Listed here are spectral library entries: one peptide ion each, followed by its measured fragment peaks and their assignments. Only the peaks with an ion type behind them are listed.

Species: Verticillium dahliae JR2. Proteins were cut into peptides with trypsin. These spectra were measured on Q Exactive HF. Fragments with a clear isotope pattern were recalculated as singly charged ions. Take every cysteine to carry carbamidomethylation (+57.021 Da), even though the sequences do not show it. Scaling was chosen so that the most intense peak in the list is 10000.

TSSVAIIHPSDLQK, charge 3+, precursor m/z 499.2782
[
(110.072, 3672) (immonium H)
(129.102, 4070) (y(1)-H2O+)
(130.086, 1958) (y(1)-NH3+)
(147.113, 2876) (y(1)+)
(161.092, 6938) (a(2)+)
(171.076, 1742) (b(2)-H2O+)
(189.087, 3479) (b(2)+)
(258.144, 3931) (y(2)-NH3+)
(284.196, 4221) (int. VAI)
(371.229, 1803) (y(3)-NH3+)
(435.271, 643) (int. AIIH)
(561.320, 698) (y(10)++)
(590.314, 692) (y(5)+)
(687.367, 10000) (y(6)+)
(806.419, 707) (y(7)-H2O+)
(824.422, 2874) (y(7)+)
(937.513, 1924) (y(8)+)
]
ID confidence: 0.90